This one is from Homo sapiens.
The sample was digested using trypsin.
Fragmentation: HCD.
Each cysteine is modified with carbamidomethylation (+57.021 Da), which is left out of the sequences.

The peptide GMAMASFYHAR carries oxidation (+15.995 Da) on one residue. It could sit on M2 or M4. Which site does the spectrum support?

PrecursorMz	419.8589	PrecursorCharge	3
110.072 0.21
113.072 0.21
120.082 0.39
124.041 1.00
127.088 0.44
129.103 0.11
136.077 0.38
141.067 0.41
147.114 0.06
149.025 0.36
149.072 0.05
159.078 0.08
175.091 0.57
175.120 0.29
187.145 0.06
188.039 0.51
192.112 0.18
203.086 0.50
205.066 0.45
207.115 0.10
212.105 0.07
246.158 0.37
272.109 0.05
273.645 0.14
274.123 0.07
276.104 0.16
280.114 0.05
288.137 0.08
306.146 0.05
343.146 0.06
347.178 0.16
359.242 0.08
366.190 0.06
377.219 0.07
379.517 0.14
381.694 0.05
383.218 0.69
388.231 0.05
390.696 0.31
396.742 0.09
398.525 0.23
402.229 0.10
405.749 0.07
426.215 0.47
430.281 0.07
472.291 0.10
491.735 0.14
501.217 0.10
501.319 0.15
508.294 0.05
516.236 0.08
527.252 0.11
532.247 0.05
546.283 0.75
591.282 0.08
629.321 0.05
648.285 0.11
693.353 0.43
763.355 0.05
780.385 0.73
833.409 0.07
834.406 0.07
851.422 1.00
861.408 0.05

It is M2, and not M4, that fits b2 at 205.066, b3 at 276.104 and y8++ at 491.735. Answer: M2 (GM[Oxidation]AMASFYHAR).

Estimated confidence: 99%
Ion assignments: 110.07 is imm(H), 120.08 is imm(F), 136.08 is imm(Y), 141.07 is b2-CH4SO, 159.08 is internal-AS, 175.09 is internal-AM-CO, 175.12 is y1, 192.11 is y3++, 203.09 is internal-AM, 205.07 is b2, 212.11 is b3-CH4SO, 246.16 is y2, 273.65 is y4++, 274.12 is internal-AMA, 276.10 is b3, 288.14 is internal-ASF-H2O, 306.15 is internal-ASF, 343.15 is b4-CH4SO, 347.18 is y5++, 366.19 is y3-NH3, 381.69 is y6-H2O++, 383.22 is y3, 390.70 is y6++, 398.53 is parent-CH4SO+++, 426.22 is y7++, 491.74 is y8++, 501.22 is b6-CH4SO, 527.25 is y9++, 546.28 is y4, 648.29 is b7-CH4SO, 693.35 is y5, 763.36 is y6-NH3, 780.39 is y6, 833.41 is y7-H2O, 851.42 is y7